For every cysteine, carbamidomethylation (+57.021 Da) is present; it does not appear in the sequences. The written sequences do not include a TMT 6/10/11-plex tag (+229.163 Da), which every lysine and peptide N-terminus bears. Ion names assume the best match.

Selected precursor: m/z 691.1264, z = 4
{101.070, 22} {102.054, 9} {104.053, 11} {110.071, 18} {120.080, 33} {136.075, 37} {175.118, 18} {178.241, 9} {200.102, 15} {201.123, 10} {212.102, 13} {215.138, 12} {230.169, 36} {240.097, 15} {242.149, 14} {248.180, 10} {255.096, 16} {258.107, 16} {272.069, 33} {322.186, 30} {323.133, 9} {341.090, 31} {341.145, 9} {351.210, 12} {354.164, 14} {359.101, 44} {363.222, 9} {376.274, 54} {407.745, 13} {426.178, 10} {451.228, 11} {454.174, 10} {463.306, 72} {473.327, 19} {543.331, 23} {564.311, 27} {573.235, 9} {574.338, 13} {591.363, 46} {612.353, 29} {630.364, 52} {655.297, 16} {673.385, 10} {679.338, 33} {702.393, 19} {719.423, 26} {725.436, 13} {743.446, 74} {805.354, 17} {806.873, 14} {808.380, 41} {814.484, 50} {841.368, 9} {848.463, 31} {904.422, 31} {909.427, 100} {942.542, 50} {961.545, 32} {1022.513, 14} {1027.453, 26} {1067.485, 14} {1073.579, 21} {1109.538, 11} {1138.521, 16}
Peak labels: 376.274 -> y1, 463.306 -> y2, 591.363 -> y3, 719.423 -> y4, 848.463 -> y5, 961.545 -> y6, 543.331 -> b3, 630.364 -> b4, 743.446 -> b5, 814.484 -> b6, 942.542 -> b7, 1073.579 -> b8, 574.338 -> y3-NH3, 702.393 -> y4-NH3, 351.210 -> y4-H2O(2+), 612.353 -> b4-H2O, 725.436 -> b5-H2O, 200.102 -> internal AQ, 201.123 -> internal LS, 215.138 -> internal TL, 240.097 -> internal QE-H2O, 242.149 -> internal LQ, 258.107 -> internal QE, 101.070 -> imm. Q, 102.054 -> imm. E, 104.053 -> imm. M, 230.169 -> intact tag
Likeliest peptide: EALSLAQMQEQTLQLEQQSK
Reliability: secure, 99%
Other contenders: none
Modifications: only the fixed ones
Chemical formula: C112[13C]8H203N29[15N]2O40S
Bond coverage: 12 of 19
Protein match: AAA+ ATPase domain-containing protein (ATAD3A, A0ABI7YH97)
Protein's organism: Felis catus
Neutral mass: 2760.476 Da
Residues whose order the peaks leave open: E1-L3, Q9-Q14

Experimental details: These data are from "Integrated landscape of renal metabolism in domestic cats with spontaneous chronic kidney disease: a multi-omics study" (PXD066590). Organism: Felis catus. Conditions of this sample: material: kidney cortex. The protease used was trypsin. Analysis was carried out on Orbitrap Fusion Lumos.